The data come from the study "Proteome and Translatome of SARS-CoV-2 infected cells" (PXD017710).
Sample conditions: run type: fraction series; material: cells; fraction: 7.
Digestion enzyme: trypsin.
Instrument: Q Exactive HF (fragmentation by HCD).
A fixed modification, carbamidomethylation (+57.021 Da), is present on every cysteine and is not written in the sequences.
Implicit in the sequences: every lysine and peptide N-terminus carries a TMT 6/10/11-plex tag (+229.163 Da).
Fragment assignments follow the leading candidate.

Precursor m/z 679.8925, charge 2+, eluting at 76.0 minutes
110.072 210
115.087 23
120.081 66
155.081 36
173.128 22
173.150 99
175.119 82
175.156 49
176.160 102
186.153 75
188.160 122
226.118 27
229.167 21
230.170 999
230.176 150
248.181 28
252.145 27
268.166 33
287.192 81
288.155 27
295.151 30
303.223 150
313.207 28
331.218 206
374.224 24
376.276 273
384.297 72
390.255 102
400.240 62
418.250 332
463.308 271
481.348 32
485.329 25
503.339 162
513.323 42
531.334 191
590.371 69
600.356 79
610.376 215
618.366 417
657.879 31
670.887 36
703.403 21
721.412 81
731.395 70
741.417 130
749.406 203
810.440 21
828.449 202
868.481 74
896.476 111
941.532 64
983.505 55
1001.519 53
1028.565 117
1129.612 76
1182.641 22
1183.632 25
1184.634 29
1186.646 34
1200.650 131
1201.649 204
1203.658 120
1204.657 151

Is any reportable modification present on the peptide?
None.

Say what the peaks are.
m/z 376.28: y1
m/z 463.31: y2
m/z 610.38: y3
m/z 741.42: y4
m/z 828.45: y5
m/z 941.53: y6
m/z 1028.57: y7
m/z 331.22: b1
m/z 418.25: b2
m/z 531.33: b3
m/z 618.37: b4
m/z 749.41: b5
m/z 896.48: b6
m/z 983.51: b7
m/z 810.44: y5-H2O
m/z 400.24: b2-H2O
m/z 513.32: b3-H2O
m/z 600.36: b4-H2O
m/z 731.40: b5-H2O
m/z 303.22: a1
m/z 390.26: a2
m/z 503.34: a3
m/z 590.37: a4
m/z 721.41: a5
m/z 868.48: a6
m/z 670.89: p-H2O^2
m/z 288.16: int. SLS
m/z 120.08: F immonium
m/z 230.17: intact tag

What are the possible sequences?
TSLSMFSK - high

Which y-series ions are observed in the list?
y1, y2, y3, y4, y5, y6 and y7.

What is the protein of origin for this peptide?
Sorting nexin-2 (SNX2, O60749), residues 168 to 175.

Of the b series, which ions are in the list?
b1, b2, b3, b4, b5, b6 and b7.